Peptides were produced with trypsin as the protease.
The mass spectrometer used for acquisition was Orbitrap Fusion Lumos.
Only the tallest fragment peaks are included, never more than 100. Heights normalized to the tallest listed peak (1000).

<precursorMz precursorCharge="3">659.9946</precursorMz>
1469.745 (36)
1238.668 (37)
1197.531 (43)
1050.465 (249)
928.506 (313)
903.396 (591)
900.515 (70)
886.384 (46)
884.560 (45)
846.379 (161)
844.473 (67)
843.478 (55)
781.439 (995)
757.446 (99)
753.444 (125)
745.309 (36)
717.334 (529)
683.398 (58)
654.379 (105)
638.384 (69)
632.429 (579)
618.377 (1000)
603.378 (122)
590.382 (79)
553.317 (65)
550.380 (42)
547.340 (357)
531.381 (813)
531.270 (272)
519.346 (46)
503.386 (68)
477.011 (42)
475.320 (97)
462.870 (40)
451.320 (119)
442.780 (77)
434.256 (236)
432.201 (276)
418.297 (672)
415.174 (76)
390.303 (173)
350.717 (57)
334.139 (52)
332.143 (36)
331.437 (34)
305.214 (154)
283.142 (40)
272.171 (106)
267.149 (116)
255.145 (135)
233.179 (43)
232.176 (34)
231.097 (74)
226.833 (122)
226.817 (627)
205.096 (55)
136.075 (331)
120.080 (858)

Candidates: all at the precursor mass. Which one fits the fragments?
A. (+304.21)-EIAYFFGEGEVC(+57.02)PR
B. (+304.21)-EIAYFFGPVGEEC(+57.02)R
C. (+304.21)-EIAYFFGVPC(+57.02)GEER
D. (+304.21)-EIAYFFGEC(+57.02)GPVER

Candidate A.

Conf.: 99%
Assigned peaks:
ion	m/z
imm F	120.080
imm Y	136.075
FG internal	205.096
y2-NH3	255.145
y2	272.171
whole tag	305.214
FGE internal	334.139
y3-NH3	415.174
y3	432.201
b1	434.256
a2	519.346
y4	531.270
b2	547.340
a3	590.382
b3	618.377
y6	717.334
a4	753.444
b4	781.439
y7	846.379
a5	900.515
y8	903.396
b5	928.506
y9	1050.465
y10	1197.531